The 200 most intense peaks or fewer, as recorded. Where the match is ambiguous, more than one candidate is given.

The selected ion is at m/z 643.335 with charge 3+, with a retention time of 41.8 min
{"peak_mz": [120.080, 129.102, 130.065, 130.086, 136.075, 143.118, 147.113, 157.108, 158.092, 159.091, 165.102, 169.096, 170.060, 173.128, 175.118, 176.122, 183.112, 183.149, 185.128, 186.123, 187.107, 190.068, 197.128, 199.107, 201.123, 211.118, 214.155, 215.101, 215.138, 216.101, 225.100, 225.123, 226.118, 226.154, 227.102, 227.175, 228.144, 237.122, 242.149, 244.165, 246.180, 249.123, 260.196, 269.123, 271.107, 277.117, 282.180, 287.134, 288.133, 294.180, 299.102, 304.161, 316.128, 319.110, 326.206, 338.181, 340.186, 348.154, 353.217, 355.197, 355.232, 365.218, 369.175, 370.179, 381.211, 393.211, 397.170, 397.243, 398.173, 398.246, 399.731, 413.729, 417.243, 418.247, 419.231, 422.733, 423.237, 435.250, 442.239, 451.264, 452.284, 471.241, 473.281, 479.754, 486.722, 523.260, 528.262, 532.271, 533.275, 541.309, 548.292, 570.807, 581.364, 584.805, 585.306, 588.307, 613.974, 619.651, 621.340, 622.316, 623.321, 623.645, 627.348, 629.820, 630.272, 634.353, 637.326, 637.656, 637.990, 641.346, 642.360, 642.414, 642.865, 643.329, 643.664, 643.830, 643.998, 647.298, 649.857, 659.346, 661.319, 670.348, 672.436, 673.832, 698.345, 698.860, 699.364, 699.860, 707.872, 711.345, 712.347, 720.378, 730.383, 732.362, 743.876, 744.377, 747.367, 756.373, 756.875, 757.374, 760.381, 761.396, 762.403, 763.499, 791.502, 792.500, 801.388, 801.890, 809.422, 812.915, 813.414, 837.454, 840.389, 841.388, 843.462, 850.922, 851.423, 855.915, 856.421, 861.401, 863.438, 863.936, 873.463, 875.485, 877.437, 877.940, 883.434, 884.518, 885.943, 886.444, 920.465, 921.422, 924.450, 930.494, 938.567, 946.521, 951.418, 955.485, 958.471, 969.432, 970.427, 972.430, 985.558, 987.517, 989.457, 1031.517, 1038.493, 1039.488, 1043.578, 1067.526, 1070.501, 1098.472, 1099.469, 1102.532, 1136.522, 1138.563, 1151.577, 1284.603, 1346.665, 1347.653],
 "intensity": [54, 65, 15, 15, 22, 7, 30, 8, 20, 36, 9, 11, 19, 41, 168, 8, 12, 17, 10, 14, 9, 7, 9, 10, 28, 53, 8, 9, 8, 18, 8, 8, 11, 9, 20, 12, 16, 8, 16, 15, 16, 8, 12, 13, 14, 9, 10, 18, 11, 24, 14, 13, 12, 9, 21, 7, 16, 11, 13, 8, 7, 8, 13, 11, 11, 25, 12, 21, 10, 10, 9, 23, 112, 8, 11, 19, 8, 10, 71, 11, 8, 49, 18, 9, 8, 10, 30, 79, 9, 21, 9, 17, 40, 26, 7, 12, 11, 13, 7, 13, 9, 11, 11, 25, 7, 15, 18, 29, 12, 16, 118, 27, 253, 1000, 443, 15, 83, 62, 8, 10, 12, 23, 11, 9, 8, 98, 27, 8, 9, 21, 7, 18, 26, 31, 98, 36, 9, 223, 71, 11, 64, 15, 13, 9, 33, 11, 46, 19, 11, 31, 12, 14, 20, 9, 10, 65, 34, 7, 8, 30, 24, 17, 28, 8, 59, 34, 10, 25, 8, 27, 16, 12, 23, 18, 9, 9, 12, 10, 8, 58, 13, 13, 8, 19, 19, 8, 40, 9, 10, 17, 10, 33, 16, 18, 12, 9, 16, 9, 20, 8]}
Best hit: ARVDVERDNLLDDLQ[+0.9840]R
Confidence in the match: very strong
Formula: C79H134N26O30
Matched intensity: 60%
Bonds covered: 15 of 15
Source protein: Desmin (DES, P17661)
Position in protein: 174-189
Protein's organism: Homo sapiens
Observed mass: 1926.983 Da
Peak identities:
y1-H2O 157.108
y1-NH3 158.092
y1 175.118
y1 isotope 176.122
int VD-CO 187.107
b2-NH3 211.118
int VD 215.101
int LL 227.175
b2 228.144
y2-NH3 287.134
y2 304.161
b7^2 413.729
y3 417.243
y3 isotope 418.247
b4 442.239
b8^2 471.241
b9^2 528.262
y4 532.271
y4 isotope 533.275
b5 541.309
b10^2 584.805
b10^2 isotope 585.306
y15^3 619.651
y10^2 629.820
y5-NH3 630.272
prec-H2O^3 637.326
prec-NH3^3 637.656
prec-NH3^3 isotope 637.990
b11^2 641.346
prec^3 643.329
prec^3 isotope 643.664
prec^3 2nd isotope 643.998
y5 647.298
b6 670.348
b12^2 698.860
b12^2 isotope 699.364
b12^2 2nd isotope 699.860
y12^2 743.876
y12^2 isotope 744.377
b13-H2O^2 747.367
b13^2 756.373
b13^2 isotope 756.875
b13^2 2nd isotope 757.374
y6 760.381
y13^2 801.388
y13^2 isotope 801.890
b7-NH3 809.422
b14^2 812.915
b14^2 isotope 813.414
y14^2 850.922
y14^2 isotope 851.423
y7 873.463
b15^2 877.437
b15^2 isotope 877.940
y15-NH3^2 920.465
b8-NH3 924.450
b9-NH3 1038.493
b9-NH3 isotope 1039.488
y9 1102.532
b10-NH3 1151.577

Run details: In terms of species, the sample is from Homo sapiens. Conditions of this sample: clinical group: histologically normal; time: fetal; material: testis; extract: basic reversed-phase peptide fractionation; method: basic reversed-phase fractionation, LTQ Orbitrap Elite; fraction: 29. Digest: trypsin. Peptide fragmentation: HCD.